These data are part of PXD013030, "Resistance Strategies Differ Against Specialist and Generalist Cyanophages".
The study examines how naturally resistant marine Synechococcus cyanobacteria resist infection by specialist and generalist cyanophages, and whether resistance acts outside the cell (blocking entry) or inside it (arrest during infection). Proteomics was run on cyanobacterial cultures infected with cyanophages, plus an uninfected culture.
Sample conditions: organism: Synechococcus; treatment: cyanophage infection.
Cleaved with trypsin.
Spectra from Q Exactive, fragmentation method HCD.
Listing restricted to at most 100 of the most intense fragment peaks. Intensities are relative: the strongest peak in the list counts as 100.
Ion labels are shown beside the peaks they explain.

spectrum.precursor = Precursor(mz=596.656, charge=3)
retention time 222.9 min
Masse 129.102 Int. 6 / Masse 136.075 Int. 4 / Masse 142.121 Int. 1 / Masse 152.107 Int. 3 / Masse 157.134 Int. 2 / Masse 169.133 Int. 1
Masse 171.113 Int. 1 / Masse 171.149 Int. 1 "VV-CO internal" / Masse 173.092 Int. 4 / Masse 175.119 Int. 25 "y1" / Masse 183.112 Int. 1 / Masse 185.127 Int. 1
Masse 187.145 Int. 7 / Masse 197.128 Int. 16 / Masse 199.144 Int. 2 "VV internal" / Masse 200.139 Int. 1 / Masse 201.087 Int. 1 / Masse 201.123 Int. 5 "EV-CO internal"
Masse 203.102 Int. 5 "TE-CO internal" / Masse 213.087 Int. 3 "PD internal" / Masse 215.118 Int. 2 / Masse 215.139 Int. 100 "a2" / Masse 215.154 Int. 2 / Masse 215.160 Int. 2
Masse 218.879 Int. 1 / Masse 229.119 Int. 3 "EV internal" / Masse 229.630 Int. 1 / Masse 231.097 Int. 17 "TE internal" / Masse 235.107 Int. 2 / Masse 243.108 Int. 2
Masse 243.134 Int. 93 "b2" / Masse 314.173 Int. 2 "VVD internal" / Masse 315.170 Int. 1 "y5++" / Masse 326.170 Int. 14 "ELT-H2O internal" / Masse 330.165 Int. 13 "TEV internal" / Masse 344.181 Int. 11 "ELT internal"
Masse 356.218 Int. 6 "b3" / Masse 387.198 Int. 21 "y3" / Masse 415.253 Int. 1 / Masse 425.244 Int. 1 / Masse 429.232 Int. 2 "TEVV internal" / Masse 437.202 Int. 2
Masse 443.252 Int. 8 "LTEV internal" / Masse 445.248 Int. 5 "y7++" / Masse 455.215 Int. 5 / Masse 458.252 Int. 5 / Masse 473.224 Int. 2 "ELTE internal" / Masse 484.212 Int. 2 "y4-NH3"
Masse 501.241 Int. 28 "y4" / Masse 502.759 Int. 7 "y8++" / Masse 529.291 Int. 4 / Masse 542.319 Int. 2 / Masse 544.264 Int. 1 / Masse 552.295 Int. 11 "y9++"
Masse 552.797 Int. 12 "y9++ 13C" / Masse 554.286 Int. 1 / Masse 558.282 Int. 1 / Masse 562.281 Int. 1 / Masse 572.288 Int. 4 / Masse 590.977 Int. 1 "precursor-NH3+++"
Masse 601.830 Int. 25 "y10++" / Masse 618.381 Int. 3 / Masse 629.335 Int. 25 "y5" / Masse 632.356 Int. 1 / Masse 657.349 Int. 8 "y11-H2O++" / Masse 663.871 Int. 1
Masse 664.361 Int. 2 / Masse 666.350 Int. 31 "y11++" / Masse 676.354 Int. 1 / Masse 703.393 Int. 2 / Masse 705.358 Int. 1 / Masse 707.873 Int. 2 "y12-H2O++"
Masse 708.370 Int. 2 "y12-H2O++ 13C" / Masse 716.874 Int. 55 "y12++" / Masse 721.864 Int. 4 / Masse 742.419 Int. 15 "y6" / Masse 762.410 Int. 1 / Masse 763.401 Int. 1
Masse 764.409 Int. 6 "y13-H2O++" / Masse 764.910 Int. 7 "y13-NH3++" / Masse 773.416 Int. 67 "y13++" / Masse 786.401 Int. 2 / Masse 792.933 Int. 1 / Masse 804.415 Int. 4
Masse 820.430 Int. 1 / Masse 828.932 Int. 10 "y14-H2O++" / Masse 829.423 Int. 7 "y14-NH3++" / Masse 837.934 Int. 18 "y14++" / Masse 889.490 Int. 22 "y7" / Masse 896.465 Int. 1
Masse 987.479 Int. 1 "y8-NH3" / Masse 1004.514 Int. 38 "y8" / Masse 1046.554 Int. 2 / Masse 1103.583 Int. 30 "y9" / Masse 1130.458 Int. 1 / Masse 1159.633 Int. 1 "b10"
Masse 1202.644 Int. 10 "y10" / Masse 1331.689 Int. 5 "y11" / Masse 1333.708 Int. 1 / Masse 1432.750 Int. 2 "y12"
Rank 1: LELTEVVDFLKNPDR
Probability: 99%
Could also be: none in contention
Modifications: none | Formula: C80H130N20O26 | Theoretical neutral mass: 1786.9465 Da | Intensity explained: 87% | Cleavages seen: 13 of 14 | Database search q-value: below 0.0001